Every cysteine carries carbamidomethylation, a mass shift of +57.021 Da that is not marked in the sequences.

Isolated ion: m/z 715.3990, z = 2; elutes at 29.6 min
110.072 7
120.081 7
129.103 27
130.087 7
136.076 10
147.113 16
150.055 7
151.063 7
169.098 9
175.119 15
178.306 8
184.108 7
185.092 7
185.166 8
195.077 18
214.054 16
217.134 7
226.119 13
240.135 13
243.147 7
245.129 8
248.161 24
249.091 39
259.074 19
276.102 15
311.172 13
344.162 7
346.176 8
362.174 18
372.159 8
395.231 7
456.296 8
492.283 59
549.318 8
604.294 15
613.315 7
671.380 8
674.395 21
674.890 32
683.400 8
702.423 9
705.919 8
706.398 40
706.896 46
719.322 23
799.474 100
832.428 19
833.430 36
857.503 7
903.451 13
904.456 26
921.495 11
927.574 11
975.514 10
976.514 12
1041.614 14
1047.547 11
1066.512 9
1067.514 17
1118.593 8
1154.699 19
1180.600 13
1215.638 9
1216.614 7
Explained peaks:
  147.113 y1 +K
  248.161 y2 +T
  395.231 y3 +F
  492.283 y4 +P
  702.423 y6 +PL
  799.474 y7 +P
  927.574 y8 +K
  1041.614 y9 +N
  1154.699 y10 +L
  276.102 b2 +QM[+15.9949]
  129.103 y1-H2O
  130.087 y1-NH3
  259.074 b2-NH3
  372.159 b3-NH3
  613.315 b5-H2O
  921.495 b8-NH3
  683.400 parent-CH4SO^2+
  706.398 parent-H2O^2+
  217.134 PF-CO internal
  243.147 NK internal
  245.129 PF internal
  346.176 PFT internal
  120.081 imm. F
  706.896 parent-H2O^2+ M+1
Putative peptide: QM[+15.9949]LNKPPLPFTK 99%
PTMs: oxidation on M2
Theoretical neutral mass: 1428.7799 Da
Error: +2.5 ppm
Explained intensity: 47%
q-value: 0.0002
Precursor neutral mass: 1428.783 Da
Order not fixed by the main ion series: Q1-M2, P7-L8

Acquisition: Proteins were digested with trypsin. Acquisition details: instrument Orbitrap Fusion Lumos, fragmentation HCD.